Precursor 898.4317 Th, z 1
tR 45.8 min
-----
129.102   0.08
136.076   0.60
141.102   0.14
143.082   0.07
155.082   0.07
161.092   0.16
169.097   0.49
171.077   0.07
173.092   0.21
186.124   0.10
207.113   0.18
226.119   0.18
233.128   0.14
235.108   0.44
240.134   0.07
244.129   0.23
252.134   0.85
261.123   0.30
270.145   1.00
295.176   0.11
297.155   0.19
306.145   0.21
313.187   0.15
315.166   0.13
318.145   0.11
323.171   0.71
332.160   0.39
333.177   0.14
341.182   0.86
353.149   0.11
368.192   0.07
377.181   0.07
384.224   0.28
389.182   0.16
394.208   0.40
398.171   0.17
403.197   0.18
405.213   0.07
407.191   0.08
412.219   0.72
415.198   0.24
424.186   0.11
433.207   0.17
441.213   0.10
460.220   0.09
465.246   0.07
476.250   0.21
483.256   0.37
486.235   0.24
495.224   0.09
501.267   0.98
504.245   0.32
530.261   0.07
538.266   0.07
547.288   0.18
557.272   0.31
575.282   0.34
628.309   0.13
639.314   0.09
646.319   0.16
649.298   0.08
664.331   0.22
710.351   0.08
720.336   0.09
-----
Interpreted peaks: 161.092 y2+ +AA; 333.177 y4+ +TA; 501.267 y6+ +PA; 664.331 y7+ +Y; 235.108 b2+ +YA; 398.171 b3+ +Y; 495.224 b4+ +P; 143.082 y2-H2O+; 315.166 y4-H2O+; 483.256 y6-H2O+; 646.319 y7-H2O+; 649.298 b6-H2O+; 720.336 b7-H2O+; 207.113 a2+; 226.119 ATA-H2O internal; 244.129 ATA internal; 252.134 PAT-H2O internal; 270.145 PAT internal; 332.160 AYP internal; 341.182 PATA internal; 403.197 AYPA internal; 412.219 PATAA internal; 433.207 YPAT internal; 136.076 imm. Y
Ranking:
- YAYPATAAA (very high, 99%)
Modifications: none; Chemical formula: C42H59N9O13; Mass error: +1.3 ppm; Intensity explained: 54%; Bonds covered: 5 of 8; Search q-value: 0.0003; Protein: Probable ATP-dependent RNA helicase DDX5 (DDX5, P17844); Organism: Homo sapiens; Order not shown by the fragments: Y1-A2, T6-A7

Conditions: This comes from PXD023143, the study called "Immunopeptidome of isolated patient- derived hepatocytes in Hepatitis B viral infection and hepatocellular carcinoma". The biological material was derived from Homo sapiens. Experimental condition: extract: HLA-I bound peptides (immunoprecipitation). Proteolytic digestion was not part of the sample preparation. Fragmentation was carried out by HCD, with Orbitrap Fusion Lumos as the instrument.